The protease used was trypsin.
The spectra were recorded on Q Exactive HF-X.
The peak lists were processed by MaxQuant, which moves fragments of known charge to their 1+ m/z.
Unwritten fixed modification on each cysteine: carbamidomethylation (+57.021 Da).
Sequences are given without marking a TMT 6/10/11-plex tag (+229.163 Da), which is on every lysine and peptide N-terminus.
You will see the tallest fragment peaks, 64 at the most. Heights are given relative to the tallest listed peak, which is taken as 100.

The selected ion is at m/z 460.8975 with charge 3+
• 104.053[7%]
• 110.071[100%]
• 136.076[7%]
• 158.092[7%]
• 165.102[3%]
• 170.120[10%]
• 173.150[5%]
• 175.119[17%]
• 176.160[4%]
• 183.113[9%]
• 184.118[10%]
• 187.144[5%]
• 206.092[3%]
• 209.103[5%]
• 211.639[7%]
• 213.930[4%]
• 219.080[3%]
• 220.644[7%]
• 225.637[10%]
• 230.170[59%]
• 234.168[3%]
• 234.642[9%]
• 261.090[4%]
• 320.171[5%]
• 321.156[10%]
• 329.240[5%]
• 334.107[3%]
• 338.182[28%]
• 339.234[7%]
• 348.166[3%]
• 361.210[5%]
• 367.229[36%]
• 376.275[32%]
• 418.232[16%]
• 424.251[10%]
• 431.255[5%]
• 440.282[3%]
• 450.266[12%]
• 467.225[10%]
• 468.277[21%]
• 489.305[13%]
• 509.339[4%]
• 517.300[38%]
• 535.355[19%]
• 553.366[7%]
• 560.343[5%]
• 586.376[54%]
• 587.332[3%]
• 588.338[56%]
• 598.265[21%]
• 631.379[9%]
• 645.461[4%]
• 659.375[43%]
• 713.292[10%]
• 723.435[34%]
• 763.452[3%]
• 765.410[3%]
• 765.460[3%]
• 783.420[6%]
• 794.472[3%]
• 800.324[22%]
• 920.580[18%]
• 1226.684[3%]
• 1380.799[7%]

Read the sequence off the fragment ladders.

The neutral mass is 1379.671 Da for the 3+ precursor at m/z 460.8975.

Reading the y ions from the C-terminus, with water plus a proton (19.018) as the start:
y1 175.119: +156.101 = R
y2 338.182: +163.063 = Y
y3 467.225: +129.043 = E
y4 598.265: +131.040 = M
y5 713.292: +115.027 = D
y6 800.324: +87.032 = S
Mass difference, last y ion to MH+: 580.35 = unidentified residues

b series, reading in from the N-terminus, initial value a proton (1.007):
b1 367.229: +366.222 = H with the terminal +229.16
b2 468.277: +101.048 = T
b? 783.420: +315.143 = unidentified residues

Joining the ladders at b 468.277 and y 800.324: 113.08 = L/I

The peptide HTLSDMEYR is the match, with a theoretical mass of 1379.671 Da. Telling L from I takes more than these masses.

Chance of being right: 99%
Peaks accounted for: [(104.053, "imm M"), (110.071, "imm H"), (136.076, "imm Y"), (158.092, "y1-NH3"), (175.119, "y1"), (184.118, "b1^2+"), (225.637, "b2-H2O^2+"), (230.170, "cleaved tag"), (234.642, "b2^2+"), (261.090, "int(ME)"), (320.171, "y2-H2O"), (321.156, "y2-NH3"), (334.107, "int(SDM)"), (338.182, "y2"), (339.234, "a1"), (367.229, "b1"), (440.282, "a2"), (450.266, "b2-H2O"), (467.225, "y3"), (468.277, "b2"), (553.366, "a3"), (598.265, "y4"), (713.292, "y5"), (765.410, "b5-H2O"), (783.420, "b5"), (800.324, "y6")]